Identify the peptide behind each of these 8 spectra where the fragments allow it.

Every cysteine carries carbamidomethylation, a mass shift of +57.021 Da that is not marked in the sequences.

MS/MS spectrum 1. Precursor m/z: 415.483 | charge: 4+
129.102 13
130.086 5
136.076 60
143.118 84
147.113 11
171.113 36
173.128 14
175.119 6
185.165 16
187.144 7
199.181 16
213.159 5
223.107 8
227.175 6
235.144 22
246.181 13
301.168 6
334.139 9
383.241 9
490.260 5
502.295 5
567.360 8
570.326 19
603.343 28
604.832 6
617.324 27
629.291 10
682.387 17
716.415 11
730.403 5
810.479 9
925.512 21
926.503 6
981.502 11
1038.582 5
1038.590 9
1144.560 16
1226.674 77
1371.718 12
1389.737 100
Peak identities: 147.113 = y1, 246.181 = y2, 383.241 = y3, 567.360 = y5, 682.387 = y6, 810.479 = y7, 925.512 = y8, 1038.590 = y9, 570.326 = y10^2+, 1226.674 = y11, 1389.737 = y12, 171.113 = b2, 129.102 = y1-18, 130.086 = y1-17, 604.832 = y11-18^2+, 1371.718 = y12-18, 143.118 = a2, 136.076 = Imm-Y
Proposed sequence: VAVYSTIDKDALHVK (very strong, 99%)
Modifications: none
Peptide ends: one end was not made by the enzyme

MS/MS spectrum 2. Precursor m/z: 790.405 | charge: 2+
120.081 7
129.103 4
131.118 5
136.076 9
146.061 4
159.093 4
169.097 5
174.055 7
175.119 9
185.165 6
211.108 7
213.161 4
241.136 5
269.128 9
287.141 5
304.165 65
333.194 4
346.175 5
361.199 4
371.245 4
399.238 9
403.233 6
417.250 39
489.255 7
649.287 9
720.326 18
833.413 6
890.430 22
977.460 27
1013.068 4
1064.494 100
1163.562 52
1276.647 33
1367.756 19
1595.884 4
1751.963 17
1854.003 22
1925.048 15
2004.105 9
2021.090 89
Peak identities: 175.119 = y1, 361.199 = y2, 489.255 = y4, 649.287 = y5, 720.326 = y6, 833.413 = y7, 890.430 = y8, 977.460 = y9, 1064.494 = y10, 1163.562 = y11, 1276.647 = y12, 304.165 = b2, 417.250 = b3, 399.238 = b3-18, 185.165 = int(LV-28), 213.161 = int(LV), 403.233 = int(W(kyn)LV), 159.093 = Imm-W
Proposed sequence: LW(kyn)LVSSGLACGAWR (strong, 90%)
Modifications: oxidation to kynurenine on W2

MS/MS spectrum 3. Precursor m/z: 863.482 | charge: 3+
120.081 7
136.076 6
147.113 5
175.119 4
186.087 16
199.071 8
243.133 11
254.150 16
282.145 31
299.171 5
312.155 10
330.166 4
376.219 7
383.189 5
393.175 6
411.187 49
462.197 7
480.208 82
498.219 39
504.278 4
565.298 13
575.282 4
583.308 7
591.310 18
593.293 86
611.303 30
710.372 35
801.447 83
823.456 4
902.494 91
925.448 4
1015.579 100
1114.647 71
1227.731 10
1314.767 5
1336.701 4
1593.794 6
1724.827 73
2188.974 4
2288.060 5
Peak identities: 147.113 = y1, 376.219 = y4, 504.278 = y5, 591.310 = y6, 801.447 = y8, 902.494 = y9, 1015.579 = y10, 1114.647 = y11, 1227.731 = y12, 1314.767 = y13, 186.087 = int(QG), 243.133 = int(LE), 299.171 = int(QGL), 312.155 = int(LES-18), 330.166 = int(LES), 136.076 = Imm-Y
Proposed sequence: QNVYNPKQGLESLVITPISQASAK picked at isotope +3 (moderate, 75%) or QN(deam)VYNPKQGLESLVITPISQASAK picked at isotope +2 (very weak, 5%) or QNVYN(deam)PKQGLESLVITPISQASAK picked at isotope +2 (very weak, 5%)
Deamidation and a 13C precursor both add about 1 Da.

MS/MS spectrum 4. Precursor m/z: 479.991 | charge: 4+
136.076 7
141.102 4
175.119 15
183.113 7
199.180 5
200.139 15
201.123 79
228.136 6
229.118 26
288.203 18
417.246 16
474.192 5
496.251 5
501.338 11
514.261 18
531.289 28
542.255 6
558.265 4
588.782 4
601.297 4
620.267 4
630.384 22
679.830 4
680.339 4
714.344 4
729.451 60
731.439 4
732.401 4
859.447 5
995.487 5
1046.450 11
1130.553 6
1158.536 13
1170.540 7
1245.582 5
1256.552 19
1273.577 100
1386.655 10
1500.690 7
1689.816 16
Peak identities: 175.119 = y1, 288.203 = y2, 417.246 = y3, 531.289 = y4, 714.344 = y11^2+, 1689.816 = y13, 228.136 = b2, 995.487 = b8, 1273.577 = b10, 1386.655 = b11, 1500.690 = b12, 514.261 = y4-17, 1256.552 = b10-17, 200.139 = a2, 1245.582 = a10, 201.123 = int(DI-28), 229.118 = int(DI), 136.076 = Imm-Y
Proposed sequence: NLVYKEPLYDINELR with a calcium ion in place of two protons (+37.947 Da) (unlocalised) (strong, 90%)

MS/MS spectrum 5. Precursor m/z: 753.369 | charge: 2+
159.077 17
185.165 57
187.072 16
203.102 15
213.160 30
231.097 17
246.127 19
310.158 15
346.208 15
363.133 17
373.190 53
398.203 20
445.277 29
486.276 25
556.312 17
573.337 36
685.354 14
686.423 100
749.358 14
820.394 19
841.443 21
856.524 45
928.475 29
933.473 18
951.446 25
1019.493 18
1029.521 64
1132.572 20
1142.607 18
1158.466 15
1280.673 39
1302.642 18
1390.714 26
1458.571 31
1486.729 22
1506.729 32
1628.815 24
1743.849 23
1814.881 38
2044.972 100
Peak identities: 398.203 = y3, 685.354 = y6, 841.443 = y8, 928.475 = y9, 1029.521 = y10, 1142.607 = y11, 1302.642 = y12, 203.102 = b2, 363.133 = b3, 820.394 = b8
Proposed sequence: TTCITSGVSSIHLE picked at isotope +1 (very strong, 99%)
Modifications: only the fixed ones

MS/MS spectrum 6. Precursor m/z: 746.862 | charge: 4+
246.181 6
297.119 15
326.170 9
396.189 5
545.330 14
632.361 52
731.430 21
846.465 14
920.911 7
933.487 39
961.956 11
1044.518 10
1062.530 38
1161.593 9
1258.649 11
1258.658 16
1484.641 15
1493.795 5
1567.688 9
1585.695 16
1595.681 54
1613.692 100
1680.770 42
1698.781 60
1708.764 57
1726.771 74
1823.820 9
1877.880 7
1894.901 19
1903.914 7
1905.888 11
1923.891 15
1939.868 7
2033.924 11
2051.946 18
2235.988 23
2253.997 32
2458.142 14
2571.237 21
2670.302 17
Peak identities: 246.181 = y2, 545.330 = y5, 632.361 = y6, 731.430 = y7, 846.465 = y8, 933.487 = y9, 1062.530 = y10, 1161.593 = y11, 1258.649 = y12, 2458.142 = y22, 2571.237 = y23, 2670.302 = y24, 1613.692 = b14, 1726.771 = b15, 1823.820 = b16, 2051.946 = b18, 2253.997 = b20, 1044.518 = y10-18, 297.119 = b3-18, 396.189 = b4-18, 1595.681 = b14-18, 1708.764 = b15-18, 1905.888 = b17-17, 2033.924 = b18-18, 2235.988 = b20-18, 1585.695 = a14, 1698.781 = a15, 326.170 = int(PVE)
Proposed sequence: EGQVLCYIEQLGGQIPVESDVSGEIVK and a calcium ion in place of two protons (+37.947 Da), position not fixed by the fragments (strong, 90%)

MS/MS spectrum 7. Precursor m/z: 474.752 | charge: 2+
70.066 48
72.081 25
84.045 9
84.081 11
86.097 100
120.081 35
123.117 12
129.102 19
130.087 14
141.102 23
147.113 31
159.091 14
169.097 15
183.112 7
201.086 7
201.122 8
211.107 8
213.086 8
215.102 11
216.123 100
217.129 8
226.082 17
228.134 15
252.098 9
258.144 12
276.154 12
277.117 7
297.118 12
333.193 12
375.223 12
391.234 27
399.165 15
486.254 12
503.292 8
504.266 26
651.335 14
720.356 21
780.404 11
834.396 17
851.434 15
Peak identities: 147.113 = y1, 333.193 = y2, 780.404 = y6, 851.434 = y7, 169.097 = b2, 129.102 = y1-18, 130.087 = y1-17, 141.102 = a2, 228.134 = a3, 70.066 = Imm-P, 72.081 = Imm-V, 84.081 = Imm-K-17, 120.081 = Imm-F, 159.091 = Imm-W
Proposed sequence: PASFNVWK (strong, 95%)
Modifications: none
Peptide ends: one end was not made by the enzyme

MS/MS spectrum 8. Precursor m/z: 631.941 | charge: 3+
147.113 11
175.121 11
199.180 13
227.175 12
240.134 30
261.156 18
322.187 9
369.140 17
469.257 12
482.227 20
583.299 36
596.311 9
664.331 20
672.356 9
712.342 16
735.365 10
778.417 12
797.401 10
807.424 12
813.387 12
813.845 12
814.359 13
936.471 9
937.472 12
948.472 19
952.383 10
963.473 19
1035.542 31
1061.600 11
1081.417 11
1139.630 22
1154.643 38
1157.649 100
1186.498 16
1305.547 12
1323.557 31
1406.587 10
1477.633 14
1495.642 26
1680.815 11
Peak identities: 175.121 = y1, 322.187 = y2, 469.257 = y3, 583.299 = y4, 712.342 = y5, 813.387 = y6, 1186.498 = y9, 1323.557 = y10, 1495.642 = y12, 813.845 = y13^2+, 952.383 = b9, 1081.417 = b10, 1305.547 = y10-18, 1406.587 = y11-18, 1477.633 = y12-18, 240.134 = a3
Proposed sequence: D(-h2o)GLMATHDEETENFFR (strong, 85%)
Modifications: dehydration on D1

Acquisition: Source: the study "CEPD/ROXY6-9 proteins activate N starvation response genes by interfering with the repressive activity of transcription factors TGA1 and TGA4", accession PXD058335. The origin of the sample is Arabidopsis thaliana. enzyme=trypsin. What were the spectra measured on? Q Exactive HF. The software merged each recognised isotope cluster into one peak at charge 1.